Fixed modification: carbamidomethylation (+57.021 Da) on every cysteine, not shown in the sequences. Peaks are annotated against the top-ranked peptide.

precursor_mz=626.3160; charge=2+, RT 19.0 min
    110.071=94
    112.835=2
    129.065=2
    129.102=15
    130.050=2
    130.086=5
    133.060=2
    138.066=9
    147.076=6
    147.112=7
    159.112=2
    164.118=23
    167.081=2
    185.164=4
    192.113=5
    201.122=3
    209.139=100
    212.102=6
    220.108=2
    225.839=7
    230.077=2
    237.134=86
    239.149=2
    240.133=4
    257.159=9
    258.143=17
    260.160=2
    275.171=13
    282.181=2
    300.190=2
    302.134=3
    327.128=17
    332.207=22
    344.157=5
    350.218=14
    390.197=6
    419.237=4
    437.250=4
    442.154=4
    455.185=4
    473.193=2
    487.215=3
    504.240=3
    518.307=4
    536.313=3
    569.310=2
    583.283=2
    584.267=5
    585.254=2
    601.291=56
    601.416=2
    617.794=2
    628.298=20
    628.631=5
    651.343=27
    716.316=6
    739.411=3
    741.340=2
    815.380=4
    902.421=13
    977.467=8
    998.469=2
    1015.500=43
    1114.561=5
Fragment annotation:
m/z 147.112: y1 +K
m/z 275.171: y2 +Q
m/z 390.197: y3 +D
m/z 504.240: y4 +N
m/z 601.291: y5 +P
m/z 716.316: y6 +D
m/z 815.380: y7 +V
m/z 902.421: y8 +S
m/z 1015.500: y9 +I
m/z 1114.561: y10 +V
m/z 237.134: b2 +HV
m/z 350.218: b3 +I
m/z 437.250: b4 +S
m/z 536.313: b5 +V
m/z 651.343: b6 +D
m/z 977.467: b9 +PND
m/z 129.102: y1-H2O
m/z 130.086: y1-NH3
m/z 257.159: y2-H2O
m/z 258.143: y2-NH3
m/z 487.215: y4-NH3
m/z 583.283: y5-H2O
m/z 584.267: y5-NH3
m/z 998.469: y9-NH3
m/z 332.207: b3-H2O
m/z 419.237: b4-H2O
m/z 518.307: b5-H2O
m/z 209.139: a2
m/z 201.122: int(IS)
m/z 212.102: int(PN)
m/z 230.077: int(ND)
m/z 282.181: int(VIS-H2O)
m/z 300.190: int(VIS)
m/z 302.134: int(SVD)
m/z 327.128: int(DPN)
m/z 442.154: int(DPND)
m/z 455.185: int(PNDQ)
m/z 110.071: Imm-H
Peptide candidates:
#1 HVISVDPNDQK - 0.99
Chemical formula: C53H86N16O19; Precursor mass error: -6.4 ppm; Explained intensity: 84%; Precursor neutral mass: 1250.617 Da; Stretches of unproven order: none

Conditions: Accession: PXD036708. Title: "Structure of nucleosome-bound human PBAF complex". Sample organism: Homo sapiens. Structural study of the recombinant 13-subunit human PBAF chromatin remodeling complex bound to an in vitro acetylated nucleosome in the ADP-BeF3 state. Cross-linking mass spectrometry of the PBAF-nucleosome complex supported cryo-EM model building; the three runs are repeat injections of one cross-linked sample. Recorded for this sample: strain: Expi293F; material: purified recombinant PBAF complex bound to acetylated nucleosome; treatment: DSS cross-linking with ADP-BeF3. Digestion was done with trypsin. Measured on Q Exactive (HCD).